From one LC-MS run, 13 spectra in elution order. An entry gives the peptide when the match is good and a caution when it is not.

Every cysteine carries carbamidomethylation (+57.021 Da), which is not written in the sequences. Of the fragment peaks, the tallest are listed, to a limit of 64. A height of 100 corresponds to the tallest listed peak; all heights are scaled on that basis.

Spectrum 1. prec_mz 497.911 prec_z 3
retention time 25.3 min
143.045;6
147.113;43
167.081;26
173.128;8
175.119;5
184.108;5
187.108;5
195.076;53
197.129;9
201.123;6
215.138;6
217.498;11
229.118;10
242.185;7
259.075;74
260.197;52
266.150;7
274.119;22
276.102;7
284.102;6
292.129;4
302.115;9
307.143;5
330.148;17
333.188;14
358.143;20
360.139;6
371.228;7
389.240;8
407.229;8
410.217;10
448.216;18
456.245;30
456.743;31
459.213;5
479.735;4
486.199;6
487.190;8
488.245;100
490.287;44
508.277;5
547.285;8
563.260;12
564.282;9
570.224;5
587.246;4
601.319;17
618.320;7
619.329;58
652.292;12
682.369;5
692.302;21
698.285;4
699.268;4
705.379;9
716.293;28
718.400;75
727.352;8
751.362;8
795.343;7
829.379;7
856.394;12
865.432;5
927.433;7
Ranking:
  EAARPGYEAVDGTR (probable)
Mods: none
Chemical formula: C62H98N20O23
Cleavages seen: 5 of 13
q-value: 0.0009
From protein: Golgi brefeldin A resistant guanine nucleotide exchange factor 1 (GBF1, A0ABI0NXB0)
Order not fixed by the main ion series: E1-E8, G12-T13
Marked peaks: y1 175.119; y3 333.188; b4-H2O 410.217; y4 448.216; y5 547.285; y6 618.320; b7-H2O 727.352; b8-H2O 856.394; b9-H2O 927.433
Probable second peptide in the scan: QM(+15.99)VETELK (2+, m/z 497.25): y1 147.113; y2 260.197; b2 276.102; y3 389.240; y4 490.287; y5 619.329; y6 718.400; y7 865.432

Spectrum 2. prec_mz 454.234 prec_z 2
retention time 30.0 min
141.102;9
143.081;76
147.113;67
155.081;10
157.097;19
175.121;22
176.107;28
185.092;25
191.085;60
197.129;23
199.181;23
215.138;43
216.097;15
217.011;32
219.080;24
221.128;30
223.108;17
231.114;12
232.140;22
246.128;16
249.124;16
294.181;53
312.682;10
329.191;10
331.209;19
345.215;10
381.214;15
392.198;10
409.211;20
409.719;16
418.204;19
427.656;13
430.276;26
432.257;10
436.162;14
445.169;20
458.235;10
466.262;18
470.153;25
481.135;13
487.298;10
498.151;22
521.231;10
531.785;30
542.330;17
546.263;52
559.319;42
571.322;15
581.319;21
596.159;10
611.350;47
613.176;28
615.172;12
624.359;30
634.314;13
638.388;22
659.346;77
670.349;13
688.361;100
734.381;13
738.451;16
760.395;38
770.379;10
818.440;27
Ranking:
  FTIQNER (secure)
Mods: none
Chemical formula: C39H62N12O13
Cleavages seen: 5 of 6
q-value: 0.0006
From protein: Phospholipid scramblase 2 (PLSCR2, Q3ZBG9)
Order not fixed by the main ion series: N5-E6
Marked peaks: y1 175.121; a2 221.128; b2-H2O 231.114; b2 249.124; y3 418.204; y4 546.263; y5 659.346; y6 760.395
Probable second peptide in the scan: SMEEVVGR (2+, m/z 453.72): b2 219.080; y2 232.140; y3 331.209; y4 430.276; y5 559.319; y6 688.361

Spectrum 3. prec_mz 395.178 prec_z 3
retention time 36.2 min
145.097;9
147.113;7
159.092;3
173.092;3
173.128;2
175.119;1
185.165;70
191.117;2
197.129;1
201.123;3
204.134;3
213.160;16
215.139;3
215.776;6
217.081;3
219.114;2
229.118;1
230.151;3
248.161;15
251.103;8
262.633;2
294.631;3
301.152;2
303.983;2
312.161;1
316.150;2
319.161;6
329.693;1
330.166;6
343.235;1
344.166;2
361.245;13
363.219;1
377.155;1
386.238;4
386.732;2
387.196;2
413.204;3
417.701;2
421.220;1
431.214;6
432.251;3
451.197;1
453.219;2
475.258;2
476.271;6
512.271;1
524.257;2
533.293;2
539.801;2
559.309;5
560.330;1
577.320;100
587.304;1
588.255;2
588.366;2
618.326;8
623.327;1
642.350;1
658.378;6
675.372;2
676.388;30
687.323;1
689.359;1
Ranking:
  DYAFVHM(+15.99)ER (probable)
Mods: oxidation on M7
Chemical formula: C52H74N14O16S
Cleavages seen: 6 of 8
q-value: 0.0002
Order not fixed by the main ion series: D1-Y2, M7-E8
Marked peaks: y1 175.119; a2 251.103; y4-CH4SO²⁺ 262.633; y4²⁺ 294.631; y5²⁺ 344.166; y3-CH4SO 387.196; y6²⁺ 417.701; y7-CH4SO²⁺ 421.220; y3 451.197; y7²⁺ 453.219; y4-CH4SO 524.257; y4 588.255; y5-CH4SO 623.327; y5 687.323

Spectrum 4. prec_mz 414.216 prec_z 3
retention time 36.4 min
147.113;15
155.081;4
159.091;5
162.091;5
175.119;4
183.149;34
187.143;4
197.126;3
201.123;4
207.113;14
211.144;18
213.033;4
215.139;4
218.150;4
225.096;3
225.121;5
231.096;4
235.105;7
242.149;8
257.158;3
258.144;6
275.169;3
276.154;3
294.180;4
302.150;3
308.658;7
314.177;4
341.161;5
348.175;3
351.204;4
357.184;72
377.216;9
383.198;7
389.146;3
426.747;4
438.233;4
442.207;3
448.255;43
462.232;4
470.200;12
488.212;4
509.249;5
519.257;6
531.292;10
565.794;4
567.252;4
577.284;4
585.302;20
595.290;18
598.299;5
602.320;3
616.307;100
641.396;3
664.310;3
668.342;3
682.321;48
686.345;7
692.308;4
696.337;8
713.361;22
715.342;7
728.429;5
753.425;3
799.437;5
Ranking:
  CEVVHDGILAK (probable)
Mods: only the fixed ones
Chemical formula: C53H89N15O17S
Cleavages seen: 4 of 10
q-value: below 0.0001
From protein: Nesprin-2 (SYNE2, F1MF78)
Order not fixed by the main ion series: C1-V3, H5-L9
Marked peaks: y1 147.113; y2-NH3 201.123; y2 218.150; y7²⁺ 377.216; b3 389.146; y8²⁺ 426.747; b4-H2O 470.200; b4 488.212; y7 753.425
Probable second peptide in the scan: FSM(+15.99)PGFK (2+, m/z 415.20): b2 235.105; y2 294.180; y3 351.204; y4 448.255; y5 595.290; y6 682.321

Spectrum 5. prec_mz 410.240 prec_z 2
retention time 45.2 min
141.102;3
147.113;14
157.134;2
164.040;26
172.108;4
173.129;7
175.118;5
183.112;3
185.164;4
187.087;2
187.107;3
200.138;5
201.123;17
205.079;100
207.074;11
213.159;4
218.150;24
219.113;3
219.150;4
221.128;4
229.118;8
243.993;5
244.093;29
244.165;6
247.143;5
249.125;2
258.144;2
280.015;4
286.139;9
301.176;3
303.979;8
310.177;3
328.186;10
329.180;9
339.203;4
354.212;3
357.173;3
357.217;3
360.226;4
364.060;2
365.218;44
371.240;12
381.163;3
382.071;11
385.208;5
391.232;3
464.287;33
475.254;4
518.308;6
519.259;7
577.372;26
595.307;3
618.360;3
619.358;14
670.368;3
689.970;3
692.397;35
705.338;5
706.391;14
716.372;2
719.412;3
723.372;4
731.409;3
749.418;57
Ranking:
  LSTFPVR (probable)
Mods: none
Chemical formula: C38H62N10O10
Cleavages seen: 5 of 6
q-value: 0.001
From protein: Nuclear pore complex protein Nup133 (NUP133, F1MM55)
Order not fixed by the main ion series: P5-V6
Marked peaks: a2 173.129; y1 175.118; b2-H2O 183.112; b2 201.123; y5-H2O²⁺ 301.176; y5²⁺ 310.177; y3-NH3 354.212; y3 371.240; y4 518.308; y5 619.358; y6 706.391
Probable second peptide in the scan: AGDLVFAK (2+, m/z 410.73): y1 147.113; y2 218.150; b3 244.093; y3 365.218; y4 464.287; y5 577.372; y6 692.397; y7 749.418

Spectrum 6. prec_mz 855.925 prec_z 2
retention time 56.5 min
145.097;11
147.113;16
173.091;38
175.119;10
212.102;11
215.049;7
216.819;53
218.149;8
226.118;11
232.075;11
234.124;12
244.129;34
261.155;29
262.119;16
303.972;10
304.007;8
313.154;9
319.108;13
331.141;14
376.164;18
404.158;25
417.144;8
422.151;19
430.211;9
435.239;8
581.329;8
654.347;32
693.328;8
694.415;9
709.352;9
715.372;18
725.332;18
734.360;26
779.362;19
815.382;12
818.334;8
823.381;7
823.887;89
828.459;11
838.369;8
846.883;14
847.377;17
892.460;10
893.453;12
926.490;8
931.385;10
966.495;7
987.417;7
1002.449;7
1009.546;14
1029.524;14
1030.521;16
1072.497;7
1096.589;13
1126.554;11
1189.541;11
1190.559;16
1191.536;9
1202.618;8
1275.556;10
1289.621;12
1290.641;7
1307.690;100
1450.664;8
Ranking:
  TAACPNSSEVLYTVAK (secure)
Mods: only the fixed ones
Chemical formula: C73H119N19O26S
Cleavages seen: 9 of 15
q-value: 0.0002
Order not fixed by the main ion series: T1-A2, P5-N6, S8-V10, Y12-V14
Marked peaks: a2 145.097; y1 147.113; b2 173.091; y2 218.149; b3-H2O 226.118; b3 244.129; a4 376.164; b4 404.158; y5 581.329; y12²⁺ 654.347; y6 694.415; y13²⁺ 734.360; y9 1009.546; y10 1096.589; b12-H2O 1275.556; y12-NH3 1290.641; y12 1307.690

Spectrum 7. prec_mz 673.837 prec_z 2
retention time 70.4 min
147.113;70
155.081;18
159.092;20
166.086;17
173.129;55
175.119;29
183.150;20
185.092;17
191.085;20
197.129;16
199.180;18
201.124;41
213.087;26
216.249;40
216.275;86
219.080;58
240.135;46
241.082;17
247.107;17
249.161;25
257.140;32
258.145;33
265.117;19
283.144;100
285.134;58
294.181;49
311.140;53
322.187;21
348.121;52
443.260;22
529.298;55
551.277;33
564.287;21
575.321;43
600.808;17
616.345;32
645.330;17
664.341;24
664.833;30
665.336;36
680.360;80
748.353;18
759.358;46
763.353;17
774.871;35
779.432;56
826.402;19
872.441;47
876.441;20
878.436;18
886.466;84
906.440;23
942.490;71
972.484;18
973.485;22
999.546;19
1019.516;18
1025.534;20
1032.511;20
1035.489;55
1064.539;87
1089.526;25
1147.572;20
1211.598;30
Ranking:
  M(+15.99)AELPVDPMLSK (favoured)
Marked peaks: y1 147.113; b2-CH4SO 155.081; a2 191.085; b2 219.080; b3 348.121; y5 575.321; parent-H2O²⁺ 664.833; parent-H2O²⁺ M+1 665.336; y8 886.466; y9 999.546

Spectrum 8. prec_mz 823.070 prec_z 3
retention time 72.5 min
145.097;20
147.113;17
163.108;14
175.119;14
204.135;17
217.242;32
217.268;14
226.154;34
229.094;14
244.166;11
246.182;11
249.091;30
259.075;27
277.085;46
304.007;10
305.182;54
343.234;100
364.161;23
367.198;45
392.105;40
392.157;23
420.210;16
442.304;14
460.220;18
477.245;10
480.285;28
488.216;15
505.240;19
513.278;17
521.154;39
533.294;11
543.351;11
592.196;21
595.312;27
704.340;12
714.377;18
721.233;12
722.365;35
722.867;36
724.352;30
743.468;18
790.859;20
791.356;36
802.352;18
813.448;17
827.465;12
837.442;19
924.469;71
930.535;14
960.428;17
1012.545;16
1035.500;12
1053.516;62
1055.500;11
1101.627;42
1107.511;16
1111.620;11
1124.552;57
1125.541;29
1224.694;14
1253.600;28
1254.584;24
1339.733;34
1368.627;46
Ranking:
  GGNYIQASSSDSAQGSDVSLTVPKV (probable)
Mods: none
Chemical formula: C103H167N29O41
Cleavages seen: 10 of 24
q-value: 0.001
Order not fixed by the main ion series: G1-N3, Q6-A7, S8-Q14, G15-V18, S19-L20, K24-V25
Marked peaks: b3 229.094; y2 246.182; y3 343.234; a4 364.161; b4 392.157; y4 442.304; a5 477.245; b5-NH3 488.216; b5 505.240; y5 543.351; b7 704.340; y7 743.468; y11 1101.627
Probable second peptide in the scan: SREVLELGQVLDTGK (2+, m/z 822.45): y1 147.113; y2 204.135; y3 305.182; y4 420.210; y5 533.294; b6 714.377; b7 827.465; b9 1012.545; b10 1111.620; b11 1224.694; b12 1339.733

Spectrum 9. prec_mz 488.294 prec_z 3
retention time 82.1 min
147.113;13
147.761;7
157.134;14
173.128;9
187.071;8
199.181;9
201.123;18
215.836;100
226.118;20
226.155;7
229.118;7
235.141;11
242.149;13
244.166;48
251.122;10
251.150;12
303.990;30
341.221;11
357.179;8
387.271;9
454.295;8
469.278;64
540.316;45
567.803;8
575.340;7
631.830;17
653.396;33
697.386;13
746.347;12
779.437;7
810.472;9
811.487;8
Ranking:
  LQVLGEGLLAPQPK (secure)
Mods: none
Chemical formula: C67H115N17O19
Cleavages seen: 9 of 13
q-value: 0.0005
From protein: Leucine rich alpha-2-glycoprotein 1 (LRG1, A0AAA9TBW3)
Order not fixed by the main ion series: L1-Q2, G5-G7, P11-Q12
Marked peaks: y1 147.113; internal GE 187.071; internal PQ 226.118; y2-H2O 226.155; y4²⁺ 235.141; b2 242.149; y2 244.166; b3 341.221; internal LGEG 357.179; b4 454.295; y4 469.278; y5 540.316; y6 653.396; b7 697.386; b8 810.472

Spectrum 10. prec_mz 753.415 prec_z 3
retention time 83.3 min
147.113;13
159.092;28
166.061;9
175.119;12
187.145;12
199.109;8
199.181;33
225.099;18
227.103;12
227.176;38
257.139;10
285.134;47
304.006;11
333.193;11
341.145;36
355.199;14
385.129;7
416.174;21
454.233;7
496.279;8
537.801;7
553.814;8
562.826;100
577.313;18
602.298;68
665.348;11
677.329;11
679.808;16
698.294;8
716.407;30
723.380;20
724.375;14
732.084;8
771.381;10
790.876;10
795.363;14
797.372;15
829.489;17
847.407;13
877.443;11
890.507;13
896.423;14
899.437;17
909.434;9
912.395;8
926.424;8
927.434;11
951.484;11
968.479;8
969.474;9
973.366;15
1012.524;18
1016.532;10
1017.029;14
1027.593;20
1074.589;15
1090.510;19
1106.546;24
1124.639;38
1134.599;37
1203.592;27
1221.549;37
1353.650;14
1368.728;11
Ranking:
  LLIQVGHEPM(+15.99)PPTIGTNVLGR (probable)
Mods: oxidation on M10
Chemical formula: C100H168N28O29S
Cleavages seen: 7 of 20
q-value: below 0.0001
From protein: Mitochondrial carrier homolog 1 (MTCH1, A7YY65)
Order not fixed by the main ion series: I3-E8, P9-M10, P12-T13, G15-G20
Marked peaks: y1 175.119; a2 199.181; b2 227.176; y11-H2O²⁺ 553.814; y11²⁺ 562.826; y7 716.407; parent-CH4SO³⁺ 732.084; y8 829.489; b8 890.507; y18-NH3²⁺ 951.484; y19²⁺ 1016.532; y19²⁺ M+1 1017.029; y10 1027.593; y11 1124.639; b10 1134.599; y13 1368.728

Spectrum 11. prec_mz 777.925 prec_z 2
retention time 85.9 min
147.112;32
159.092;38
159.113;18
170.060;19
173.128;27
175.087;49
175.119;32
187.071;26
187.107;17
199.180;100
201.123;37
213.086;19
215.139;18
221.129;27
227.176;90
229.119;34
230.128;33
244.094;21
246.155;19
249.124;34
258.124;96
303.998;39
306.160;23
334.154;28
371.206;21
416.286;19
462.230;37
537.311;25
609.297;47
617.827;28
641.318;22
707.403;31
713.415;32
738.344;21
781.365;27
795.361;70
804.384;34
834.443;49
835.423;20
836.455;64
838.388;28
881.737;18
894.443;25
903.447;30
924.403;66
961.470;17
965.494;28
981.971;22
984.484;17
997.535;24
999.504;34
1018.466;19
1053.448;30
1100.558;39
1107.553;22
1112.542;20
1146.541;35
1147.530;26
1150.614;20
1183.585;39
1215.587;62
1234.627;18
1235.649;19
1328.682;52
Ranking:
  LLLDTYEYQGLVK (secure)
Mods: none
Chemical formula: C73H115N15O22
Cleavages seen: 8 of 12
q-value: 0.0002
From protein: Centromere protein V (CENPV, G3N1U1)
Order not fixed by the main ion series: Y8-Q9, G10-V12
Marked peaks: y1 147.112; a2 199.180; b2 227.176; y4 416.286; y6 707.403; y7 836.455; y8 999.504; y9 1100.558; y10 1215.587; y11 1328.682
Probable second peptide in the scan: AFVHWYVGEGMEEGEFSEAR (3+, m/z 777.34): y1 175.119; y2 246.155; y4 462.230; y5 609.297; b5 641.318; y6 738.344; y7 795.361; b6 804.384; b7 903.447; y8 924.403; y9 1053.448; b10 1146.541

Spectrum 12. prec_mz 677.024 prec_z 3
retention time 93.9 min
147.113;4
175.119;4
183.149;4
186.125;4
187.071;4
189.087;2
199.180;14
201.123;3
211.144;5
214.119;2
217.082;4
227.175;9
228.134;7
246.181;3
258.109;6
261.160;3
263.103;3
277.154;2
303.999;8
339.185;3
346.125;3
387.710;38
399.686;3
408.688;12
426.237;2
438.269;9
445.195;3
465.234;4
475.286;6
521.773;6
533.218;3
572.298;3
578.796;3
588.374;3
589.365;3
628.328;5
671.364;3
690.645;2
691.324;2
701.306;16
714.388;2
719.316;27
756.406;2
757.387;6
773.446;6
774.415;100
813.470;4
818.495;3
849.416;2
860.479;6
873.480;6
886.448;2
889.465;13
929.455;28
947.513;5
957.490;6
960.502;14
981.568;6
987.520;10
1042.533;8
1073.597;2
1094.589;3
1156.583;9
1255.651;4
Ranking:
  M(+15.99)FHTSVPLLNVPPELYR (secure)
Mods: oxidation on M1
Chemical formula: C94H145N23O25S
Cleavages seen: 9 of 16
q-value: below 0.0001
From protein: Cholesterol side-chain cleavage enzyme, mitochondrial (CYP11A1, P00189)
Order not fixed by the main ion series: M1-T4, S5-V6, P13-Y16
Marked peaks: y1 175.119; internal PL-CO 183.149; internal NV-CO 186.125; internal TS 189.087; internal PL 211.144; internal NV 214.119; internal LN 228.134; b4-H2O²⁺ 258.109; internal LY 277.154; y5²⁺ 339.185; y6²⁺ 387.710; b7-H2O²⁺ 399.686; b7²⁺ 408.688; internal PLLN 438.269; b8²⁺ 465.234; b9²⁺ 521.773; b4 533.218; b10²⁺ 578.796; b11²⁺ 628.328; a6 691.324; b6-H2O 701.306; b6 719.316; y6-H2O 756.406; y6-NH3 757.387; y6 774.415; y7 873.480; b8 929.455; y8 987.520; b9 1042.533; b10 1156.583; b11 1255.651
Probable second peptide in the scan: LLSEEVFDFSSGQITQVK (3+, m/z 676.35): y1 147.113; b2 227.175; y2 246.181; y4 475.286; y5 588.374; b6 671.364; y7 773.446; y8 860.479; y9 947.513; y10 1094.589

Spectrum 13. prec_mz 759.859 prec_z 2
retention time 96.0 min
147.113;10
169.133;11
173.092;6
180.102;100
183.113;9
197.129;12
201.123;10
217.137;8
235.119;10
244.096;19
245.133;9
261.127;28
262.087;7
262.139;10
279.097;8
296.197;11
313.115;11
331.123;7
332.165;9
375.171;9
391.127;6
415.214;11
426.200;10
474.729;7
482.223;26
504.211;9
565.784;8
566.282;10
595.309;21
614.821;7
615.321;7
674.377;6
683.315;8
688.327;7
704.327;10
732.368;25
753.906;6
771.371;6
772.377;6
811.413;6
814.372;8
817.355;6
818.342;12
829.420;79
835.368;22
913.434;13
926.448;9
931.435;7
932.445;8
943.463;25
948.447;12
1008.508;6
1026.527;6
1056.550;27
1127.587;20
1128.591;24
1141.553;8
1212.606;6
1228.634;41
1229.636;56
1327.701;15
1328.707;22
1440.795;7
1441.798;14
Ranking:
  YDVDIVEEYFAR (probable)
Mods: none
Chemical formula: C70H99N15O23
Cleavages seen: 5 of 11
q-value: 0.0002
From protein: Ubiquitin protein ligase E3 component n-recognin 4 (UBR4, A0AAA9TU63)
Order not fixed by the main ion series: Y1-D2, E7-R12
Marked peaks: b2 279.097; y6 814.372; y7 913.434; y8-H2O 1008.508; y8 1026.527; y9 1141.553
Probable second peptide in the scan: LM(+15.99)NESLMLVTALNPHIGYDK (3+, m/z 759.05): y1 147.113; b2 261.127; y2 262.139; b3 375.171; y4 482.223; b4 504.211; y5 595.309; b6 704.327; y6 732.368; y7 829.420; b7 835.368; y8 943.463; b8 948.447; y9 1056.550; y10 1127.587; y11 1228.634; y12 1327.701

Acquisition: Species of origin: Bos taurus. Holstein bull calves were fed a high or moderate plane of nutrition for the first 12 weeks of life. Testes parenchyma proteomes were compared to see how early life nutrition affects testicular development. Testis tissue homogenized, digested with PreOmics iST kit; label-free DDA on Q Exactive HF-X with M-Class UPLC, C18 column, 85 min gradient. Sample details: material: testes parenchyma. The sample was digested using trypsin. Fragmentation method: HCD.